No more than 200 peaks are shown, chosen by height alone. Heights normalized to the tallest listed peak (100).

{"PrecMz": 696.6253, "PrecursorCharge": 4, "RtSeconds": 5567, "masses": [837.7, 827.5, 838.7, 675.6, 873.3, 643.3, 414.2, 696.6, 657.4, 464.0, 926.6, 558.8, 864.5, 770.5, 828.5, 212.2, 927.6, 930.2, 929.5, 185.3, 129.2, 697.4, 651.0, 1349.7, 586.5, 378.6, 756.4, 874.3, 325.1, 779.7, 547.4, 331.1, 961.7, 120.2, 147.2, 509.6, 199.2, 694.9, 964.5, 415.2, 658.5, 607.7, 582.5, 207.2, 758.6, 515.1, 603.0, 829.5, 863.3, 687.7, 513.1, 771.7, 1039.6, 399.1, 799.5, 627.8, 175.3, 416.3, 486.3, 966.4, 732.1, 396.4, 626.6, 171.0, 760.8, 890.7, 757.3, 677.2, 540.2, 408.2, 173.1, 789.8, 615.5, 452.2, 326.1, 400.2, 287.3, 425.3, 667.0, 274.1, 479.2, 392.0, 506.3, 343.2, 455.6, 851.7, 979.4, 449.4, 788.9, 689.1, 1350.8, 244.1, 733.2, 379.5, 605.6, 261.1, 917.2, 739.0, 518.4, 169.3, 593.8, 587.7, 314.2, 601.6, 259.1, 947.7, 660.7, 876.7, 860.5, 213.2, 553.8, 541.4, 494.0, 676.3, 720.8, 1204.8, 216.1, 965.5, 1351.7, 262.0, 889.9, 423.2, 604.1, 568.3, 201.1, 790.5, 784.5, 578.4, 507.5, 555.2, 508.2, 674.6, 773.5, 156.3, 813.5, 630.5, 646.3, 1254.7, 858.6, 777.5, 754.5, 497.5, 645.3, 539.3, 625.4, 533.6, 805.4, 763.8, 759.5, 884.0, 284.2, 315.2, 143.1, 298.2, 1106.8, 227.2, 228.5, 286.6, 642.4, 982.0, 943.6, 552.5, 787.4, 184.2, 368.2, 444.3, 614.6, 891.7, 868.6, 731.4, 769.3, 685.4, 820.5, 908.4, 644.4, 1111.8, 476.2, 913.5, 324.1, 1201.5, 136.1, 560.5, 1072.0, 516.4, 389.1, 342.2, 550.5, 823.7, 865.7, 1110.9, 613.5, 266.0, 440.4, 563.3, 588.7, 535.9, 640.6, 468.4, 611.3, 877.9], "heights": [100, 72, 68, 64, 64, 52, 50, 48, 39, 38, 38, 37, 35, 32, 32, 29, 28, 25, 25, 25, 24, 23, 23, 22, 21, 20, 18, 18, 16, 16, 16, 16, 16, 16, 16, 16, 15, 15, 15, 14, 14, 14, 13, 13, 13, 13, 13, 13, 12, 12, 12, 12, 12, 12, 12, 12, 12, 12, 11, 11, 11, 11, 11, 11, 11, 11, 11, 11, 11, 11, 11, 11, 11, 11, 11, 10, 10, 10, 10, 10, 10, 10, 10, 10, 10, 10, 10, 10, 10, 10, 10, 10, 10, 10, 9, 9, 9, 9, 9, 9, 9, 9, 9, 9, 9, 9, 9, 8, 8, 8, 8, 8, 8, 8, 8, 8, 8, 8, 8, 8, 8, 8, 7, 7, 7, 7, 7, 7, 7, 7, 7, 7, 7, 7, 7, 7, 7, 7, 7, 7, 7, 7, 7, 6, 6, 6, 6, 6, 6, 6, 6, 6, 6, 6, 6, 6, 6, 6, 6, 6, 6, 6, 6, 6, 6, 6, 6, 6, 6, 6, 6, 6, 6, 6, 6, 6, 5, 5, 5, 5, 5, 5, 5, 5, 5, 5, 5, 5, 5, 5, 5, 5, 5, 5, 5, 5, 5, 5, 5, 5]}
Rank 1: HGFTSLLAVIAPNLPC[Carbamidomethyl]KPNTLMFNK
Posterior probability: 99%
Not ruled out: n/a
PTMs: carbamidomethylation on C16
Formula: C127H203N33O33S2
Precursor error: +2.1 ppm
Share of listed intensity explained: 33%
Bonds covered: 15 of 24
Protein: 5,6,7,8-tetrahydromethanopterin hydro-lyase (Mchl_2169, B7KXE2)
Residues: 47-71
Organism: Methylorubrum extorquens
Neutral mass: 2782.472 Da
Residues whose order the peaks leave open: H1-F3, T4-L6, P15-K17, P18-L21
Peak annotations: 837.7 -> y14 2+, 827.5 -> b8, 675.6 -> y11 2+, 873.3 -> y15 2+, 643.3 -> b6, 414.2 -> b8 2+, 464.0 -> b9 2+, 926.6 -> b9, 558.8 -> y14 3+, 828.5 -> b8 isotope, 927.6 -> b9 isotope, 929.5 -> y16 2+, 129.2 -> y1-H2O, 1349.7 -> y11, 756.4 -> b7, 120.2 -> imm(F), 147.2 -> y1, 964.5 -> y8, 1039.6 -> b10, 732.1 -> y12 2+, 757.3 -> b7 isotope, 408.2 -> y3, 979.4 -> y17 2+, 788.9 -> y13 2+, 1350.8 -> y11 isotope, 261.1 -> y2, 314.2 -> a3, 965.5 -> y8 isotope, 539.3 -> y4, 625.4 -> b6-H2O, 644.4 -> b6 isotope, 342.2 -> b3

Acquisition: Origin (species): Methylorubrum extorquens PA1. Experimental condition: strain: PA1; material: bacterial cells. The digesting enzyme was trypsin. Acquisition details: instrument Orbitrap Fusion, fragmentation HCD. Fragments were measured at unit resolution, so match them within 0.5 m/z.